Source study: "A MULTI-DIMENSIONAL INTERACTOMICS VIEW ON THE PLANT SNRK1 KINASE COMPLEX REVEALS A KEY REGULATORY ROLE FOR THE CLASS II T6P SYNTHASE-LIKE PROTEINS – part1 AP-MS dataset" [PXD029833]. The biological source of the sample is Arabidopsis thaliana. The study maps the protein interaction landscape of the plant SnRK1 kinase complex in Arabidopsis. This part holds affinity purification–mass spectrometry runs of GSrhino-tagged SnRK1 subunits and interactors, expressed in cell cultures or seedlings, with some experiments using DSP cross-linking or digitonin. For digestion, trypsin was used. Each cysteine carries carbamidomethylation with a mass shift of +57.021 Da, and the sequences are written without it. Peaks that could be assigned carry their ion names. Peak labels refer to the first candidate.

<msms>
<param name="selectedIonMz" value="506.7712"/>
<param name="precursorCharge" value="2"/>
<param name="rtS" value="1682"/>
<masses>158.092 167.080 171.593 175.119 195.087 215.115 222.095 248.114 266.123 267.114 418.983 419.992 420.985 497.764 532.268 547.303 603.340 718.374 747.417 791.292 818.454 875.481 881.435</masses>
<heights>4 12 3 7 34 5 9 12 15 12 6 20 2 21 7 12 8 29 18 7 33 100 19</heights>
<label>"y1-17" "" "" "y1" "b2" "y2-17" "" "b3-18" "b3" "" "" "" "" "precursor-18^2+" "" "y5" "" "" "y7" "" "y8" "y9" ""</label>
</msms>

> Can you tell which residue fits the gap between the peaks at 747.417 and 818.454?
The residue matching the gap of 71.037 is alanine (A), residue mass 71.037.

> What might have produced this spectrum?
- HGASIAIMGR (99%)

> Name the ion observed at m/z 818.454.
Identity of m/z 818.454: y8 - the last 8 residues (ASIAIMGR), charge 1+.

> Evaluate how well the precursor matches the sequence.
The theoretical value, m/z 506.7715, yields a relative error of -0.5 ppm.

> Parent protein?
Peroxisomal 2,4-dienoyl-CoA reductase [(3E)-enoyl-CoA-producing] (At3g12800, Q9LTV6), residues 35 to 44 (not unique: other genes encoding it, 2).

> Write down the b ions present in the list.
b2 and b3.